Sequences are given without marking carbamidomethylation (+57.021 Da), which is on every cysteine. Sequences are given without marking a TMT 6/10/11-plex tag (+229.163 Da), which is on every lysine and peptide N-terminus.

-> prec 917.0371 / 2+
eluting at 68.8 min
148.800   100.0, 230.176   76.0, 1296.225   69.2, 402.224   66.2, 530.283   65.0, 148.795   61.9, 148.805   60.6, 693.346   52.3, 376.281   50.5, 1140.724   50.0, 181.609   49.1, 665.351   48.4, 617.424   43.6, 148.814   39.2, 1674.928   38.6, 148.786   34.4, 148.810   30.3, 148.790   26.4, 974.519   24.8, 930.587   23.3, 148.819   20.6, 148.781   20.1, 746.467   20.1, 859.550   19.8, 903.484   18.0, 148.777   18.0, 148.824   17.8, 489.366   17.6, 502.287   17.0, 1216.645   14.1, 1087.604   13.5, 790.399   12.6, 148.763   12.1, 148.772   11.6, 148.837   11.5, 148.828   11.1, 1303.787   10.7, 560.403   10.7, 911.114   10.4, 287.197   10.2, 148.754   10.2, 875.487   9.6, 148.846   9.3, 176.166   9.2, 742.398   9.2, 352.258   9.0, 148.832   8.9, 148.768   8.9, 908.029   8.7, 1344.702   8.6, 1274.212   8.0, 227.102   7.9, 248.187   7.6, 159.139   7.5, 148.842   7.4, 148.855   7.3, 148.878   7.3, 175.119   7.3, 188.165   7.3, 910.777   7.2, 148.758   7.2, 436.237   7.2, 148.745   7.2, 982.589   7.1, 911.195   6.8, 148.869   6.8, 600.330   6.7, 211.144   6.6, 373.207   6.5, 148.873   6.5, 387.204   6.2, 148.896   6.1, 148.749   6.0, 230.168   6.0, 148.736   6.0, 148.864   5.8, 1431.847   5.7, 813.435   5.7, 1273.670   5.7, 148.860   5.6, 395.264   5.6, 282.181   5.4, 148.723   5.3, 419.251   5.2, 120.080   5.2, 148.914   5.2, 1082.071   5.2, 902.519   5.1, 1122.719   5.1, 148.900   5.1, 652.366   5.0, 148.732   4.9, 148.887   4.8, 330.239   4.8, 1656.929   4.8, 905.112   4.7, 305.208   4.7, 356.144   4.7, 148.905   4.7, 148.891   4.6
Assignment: GDQYPIALEGALK
ID confidence: 99%
Precursor mass error: +8.0 ppm
Share of listed intensity explained: 37%
Bond coverage: 12 of 12
Ion assignments:
  282.181 internal PIA
  287.197 b1
  376.281 y1
  402.224 b2
  489.366 y2
  502.287 a3
  530.283 b3
  560.403 y3
  617.424 y4
  665.351 a4
  693.346 b4
  746.467 y5
  790.399 b5
  859.550 y6
  875.487 a6
  903.484 b6
  908.029 precursor-H2O²⁺
  930.587 y7
  974.519 b7
  1087.604 b8
  1122.719 y9-H2O
  1140.724 y9
  1216.645 b9
  1273.670 b10
  1303.787 y10
  1344.702 b11
  1431.847 y11

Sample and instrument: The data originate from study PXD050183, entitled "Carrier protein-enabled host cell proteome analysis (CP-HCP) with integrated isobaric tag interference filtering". This one is from Escherichia coli. The proteins had been digested by trypsin. Precursors were fragmented using HCD; instrument: Orbitrap Fusion.